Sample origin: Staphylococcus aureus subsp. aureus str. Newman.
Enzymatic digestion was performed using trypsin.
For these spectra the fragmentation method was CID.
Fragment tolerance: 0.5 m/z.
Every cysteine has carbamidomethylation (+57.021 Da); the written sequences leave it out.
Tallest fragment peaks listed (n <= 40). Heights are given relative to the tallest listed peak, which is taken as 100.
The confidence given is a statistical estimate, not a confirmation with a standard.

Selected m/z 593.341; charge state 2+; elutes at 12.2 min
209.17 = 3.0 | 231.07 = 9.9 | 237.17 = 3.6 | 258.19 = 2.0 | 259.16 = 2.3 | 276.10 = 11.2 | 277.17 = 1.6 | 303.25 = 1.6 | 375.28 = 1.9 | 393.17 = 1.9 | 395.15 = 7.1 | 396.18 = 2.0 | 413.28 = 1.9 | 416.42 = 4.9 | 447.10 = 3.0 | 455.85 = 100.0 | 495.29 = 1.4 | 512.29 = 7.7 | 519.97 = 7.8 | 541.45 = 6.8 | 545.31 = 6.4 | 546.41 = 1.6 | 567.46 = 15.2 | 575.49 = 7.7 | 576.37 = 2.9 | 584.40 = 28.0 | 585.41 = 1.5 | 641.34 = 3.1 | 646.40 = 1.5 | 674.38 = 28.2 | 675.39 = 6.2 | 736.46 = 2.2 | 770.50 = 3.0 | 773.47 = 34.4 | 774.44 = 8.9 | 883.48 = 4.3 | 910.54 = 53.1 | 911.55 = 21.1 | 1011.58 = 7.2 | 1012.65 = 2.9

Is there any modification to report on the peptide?
The answer is no.

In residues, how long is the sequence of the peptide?
9 residues long.

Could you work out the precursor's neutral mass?
1184.667 Da, calculated as (m/z − 1.00728) × 2.

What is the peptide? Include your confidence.
#1 FKHVEELKR (confident)

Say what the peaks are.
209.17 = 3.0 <?> | 231.07 = 9.9 <?> | 237.17 = 3.6 <?> | 258.19 = 2.0 <b2-H2O> | 259.16 = 2.3 <b2-NH3> | 276.10 = 11.2 <b2> | 277.17 = 1.6 <?> | 303.25 = 1.6 <y2> | 375.28 = 1.9 <?> | 393.17 = 1.9 <?> | 395.15 = 7.1 <b3-H2O> | 396.18 = 2.0 <?> | 413.28 = 1.9 <b3> | 416.42 = 4.9 <y3> | 447.10 = 3.0 <?> | 455.85 = 100.0 <y7(2+)> | 495.29 = 1.4 <b4-NH3> | 512.29 = 7.7 <b4> | 519.97 = 7.8 <y8(2+)> | 541.45 = 6.8 <?> | 545.31 = 6.4 <y4> | 546.41 = 1.6 <y4 M+1> | 567.46 = 15.2 <?> | 575.49 = 7.7 <?> | 576.37 = 2.9 <?> | 584.40 = 28.0 <precursor-H2O(2+)> | 585.41 = 1.5 <?> | 641.34 = 3.1 <b5> | 646.40 = 1.5 <?> | 674.38 = 28.2 <y5> | 675.39 = 6.2 <y5 M+1> | 736.46 = 2.2 <?> | 770.50 = 3.0 <b6> | 773.47 = 34.4 <y6> | 774.44 = 8.9 <y6 M+1> | 883.48 = 4.3 <b7> | 910.54 = 53.1 <y7> | 911.55 = 21.1 <y7 M+1> | 1011.58 = 7.2 <b8> | 1012.65 = 2.9 <b8 M+1>